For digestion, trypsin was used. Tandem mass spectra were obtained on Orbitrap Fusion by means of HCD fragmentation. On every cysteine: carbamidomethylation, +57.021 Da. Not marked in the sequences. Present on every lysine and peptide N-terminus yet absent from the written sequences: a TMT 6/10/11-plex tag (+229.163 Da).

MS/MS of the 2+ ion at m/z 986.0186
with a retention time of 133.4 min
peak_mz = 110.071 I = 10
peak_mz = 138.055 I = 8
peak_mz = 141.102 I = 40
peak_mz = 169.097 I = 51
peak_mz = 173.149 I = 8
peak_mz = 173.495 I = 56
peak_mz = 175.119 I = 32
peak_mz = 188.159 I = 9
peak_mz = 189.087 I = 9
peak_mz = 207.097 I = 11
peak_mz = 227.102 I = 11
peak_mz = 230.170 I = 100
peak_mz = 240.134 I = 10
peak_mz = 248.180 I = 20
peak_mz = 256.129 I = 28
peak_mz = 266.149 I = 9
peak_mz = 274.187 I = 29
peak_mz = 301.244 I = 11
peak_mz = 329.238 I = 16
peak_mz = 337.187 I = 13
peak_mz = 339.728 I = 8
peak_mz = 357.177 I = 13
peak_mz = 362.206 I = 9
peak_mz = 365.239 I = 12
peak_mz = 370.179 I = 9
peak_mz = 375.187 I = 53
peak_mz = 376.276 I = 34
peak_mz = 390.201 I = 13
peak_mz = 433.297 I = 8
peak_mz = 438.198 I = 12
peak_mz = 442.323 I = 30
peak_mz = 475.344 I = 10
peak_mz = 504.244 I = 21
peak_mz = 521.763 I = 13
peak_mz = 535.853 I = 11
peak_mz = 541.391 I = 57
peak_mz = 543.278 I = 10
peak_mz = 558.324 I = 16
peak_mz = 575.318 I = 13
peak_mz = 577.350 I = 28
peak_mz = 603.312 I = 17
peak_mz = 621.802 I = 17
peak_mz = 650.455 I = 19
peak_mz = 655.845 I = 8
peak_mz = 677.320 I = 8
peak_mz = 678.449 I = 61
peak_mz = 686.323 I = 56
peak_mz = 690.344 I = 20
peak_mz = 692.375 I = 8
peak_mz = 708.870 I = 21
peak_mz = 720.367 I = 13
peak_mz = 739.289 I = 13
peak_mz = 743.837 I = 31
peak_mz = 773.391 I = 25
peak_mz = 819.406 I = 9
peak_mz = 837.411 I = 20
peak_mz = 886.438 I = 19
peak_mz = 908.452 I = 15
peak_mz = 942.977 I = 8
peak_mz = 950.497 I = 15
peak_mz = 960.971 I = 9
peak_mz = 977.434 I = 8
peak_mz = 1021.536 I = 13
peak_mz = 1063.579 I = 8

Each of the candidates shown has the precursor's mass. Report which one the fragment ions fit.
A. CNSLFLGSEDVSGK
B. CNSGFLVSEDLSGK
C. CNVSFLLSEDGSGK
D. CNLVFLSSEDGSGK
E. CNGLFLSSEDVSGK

Answer: C (CNVSFLLSEDGSGK). Looking at matched b and y ions, we get 6 for A, 6 for B, 13 for C, 8 for D and 6 for E.

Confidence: 99%
Identified fragments:
intact tag 230.17
y1+ 376.28
y4+ 577.35
b2+ 504.24
b5+ 837.41
b4+ 690.34
b3+ 603.31
b6+ 950.50
y7+ 908.45
y8+ 1021.54
a3+ 575.32
b1+ 390.20
a1+ 362.21
b5-H2O+ 819.41
y5+ 692.38
y2+ 433.30
b7+ 1063.58